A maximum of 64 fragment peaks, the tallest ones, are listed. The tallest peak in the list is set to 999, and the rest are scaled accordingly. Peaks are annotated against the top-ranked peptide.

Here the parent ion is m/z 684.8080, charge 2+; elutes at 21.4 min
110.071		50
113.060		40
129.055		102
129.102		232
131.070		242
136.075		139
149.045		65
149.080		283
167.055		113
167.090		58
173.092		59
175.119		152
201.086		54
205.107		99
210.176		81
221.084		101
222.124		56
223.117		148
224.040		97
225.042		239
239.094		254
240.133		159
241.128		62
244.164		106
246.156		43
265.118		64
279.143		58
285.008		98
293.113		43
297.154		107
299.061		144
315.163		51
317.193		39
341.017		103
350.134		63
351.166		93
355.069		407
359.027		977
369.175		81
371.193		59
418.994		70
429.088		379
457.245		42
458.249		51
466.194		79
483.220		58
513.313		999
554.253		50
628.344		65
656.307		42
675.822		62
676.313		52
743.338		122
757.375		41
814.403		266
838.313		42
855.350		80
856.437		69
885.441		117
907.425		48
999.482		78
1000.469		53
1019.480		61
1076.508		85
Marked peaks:
mz,ion
175.119,y1 +R
246.156,y2 +A
317.193,y3 +A
656.307,y6 +SHD
743.338,y7 +S
856.437,y8 +L
1019.480,y9 +Y
1076.508,y10 +G
293.113,b2 +YE
350.134,b3 +G
265.118,a2
110.071,imm(H)
136.075,imm(Y)
Peptide: YEGYLSSHDAAR
Conf.: tentative, 45%
Next best: YEGYISSHDAAR - tentative, 45%
The I/L forms fit the peaks equally well.
Observed mass: 1367.601 Da

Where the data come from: The digest was prepared with trypsin. The mass spectrometer used for acquisition was Q Exactive HF.